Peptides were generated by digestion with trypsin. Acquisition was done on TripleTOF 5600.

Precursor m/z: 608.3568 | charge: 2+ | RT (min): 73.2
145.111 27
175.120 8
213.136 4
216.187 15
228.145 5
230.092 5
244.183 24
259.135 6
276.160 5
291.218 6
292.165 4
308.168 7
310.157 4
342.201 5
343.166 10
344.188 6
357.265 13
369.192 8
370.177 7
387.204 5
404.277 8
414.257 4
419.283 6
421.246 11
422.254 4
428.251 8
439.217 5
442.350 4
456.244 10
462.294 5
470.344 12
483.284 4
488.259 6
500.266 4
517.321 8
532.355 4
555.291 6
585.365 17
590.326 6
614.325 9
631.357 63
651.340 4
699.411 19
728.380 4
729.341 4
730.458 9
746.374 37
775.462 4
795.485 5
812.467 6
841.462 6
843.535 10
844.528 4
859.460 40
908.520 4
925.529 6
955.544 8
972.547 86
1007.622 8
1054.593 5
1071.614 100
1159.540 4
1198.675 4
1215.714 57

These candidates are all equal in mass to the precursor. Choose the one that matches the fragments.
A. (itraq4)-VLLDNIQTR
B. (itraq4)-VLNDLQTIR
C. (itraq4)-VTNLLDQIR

Candidate A: (itraq4)-VLLDNIQTR. The matched b and y ions number 9 for A, 5 for B and 2 for C.

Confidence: high, 99%
Labelled peaks:
y1 175.120
a1 216.187
internal LLD 342.201
b2 357.265
y3-NH3 387.204
a3 442.350
internal LLDN 456.244
b3 470.344
b4 585.365
y5-NH3 614.325
y5 631.357
b5 699.411
y6-H2O 728.380
y6-NH3 729.341
y6 746.374
b6-NH3 795.485
y7-H2O 841.462
y7 859.460
y8 972.547
prec 1215.714